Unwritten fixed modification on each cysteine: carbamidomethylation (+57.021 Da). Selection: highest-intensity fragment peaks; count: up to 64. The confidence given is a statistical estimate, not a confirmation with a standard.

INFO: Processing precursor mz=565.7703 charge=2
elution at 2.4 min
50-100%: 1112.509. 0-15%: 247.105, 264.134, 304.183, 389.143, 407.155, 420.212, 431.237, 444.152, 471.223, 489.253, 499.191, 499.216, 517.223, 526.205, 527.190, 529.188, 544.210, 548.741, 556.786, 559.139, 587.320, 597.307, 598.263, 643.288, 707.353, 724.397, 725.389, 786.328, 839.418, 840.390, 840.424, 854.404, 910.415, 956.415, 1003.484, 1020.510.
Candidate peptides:
#1 QYDHVGQGAR (almost certain)
Calculated monoisotopic mass: 1129.5265 Da
Explained intensity: 28%
Backbone bonds with an ion: 6 of 9
Precursor neutral mass: 1129.526 Da
Matched peaks:
* 431.237 = y4
* 587.320 = y6
* 724.397 = y7
* 839.418 = y8
* 420.212 = y8^2+
* 407.155 = b3
* 544.210 = b4
* 643.288 = b5
* 956.415 = b9
* 471.223 = y5-NH3
* 707.353 = y7-NH3
* 389.143 = b3-H2O
* 526.205 = b4-H2O
* 527.190 = b4-NH3
* 264.134 = a2

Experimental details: The sample was obtained from Flavobacterium johnsoniae. Recorded for this sample: medium: CYE medium. Proteins were cut into peptides with trypsin. Instrument = timsTOF Pro.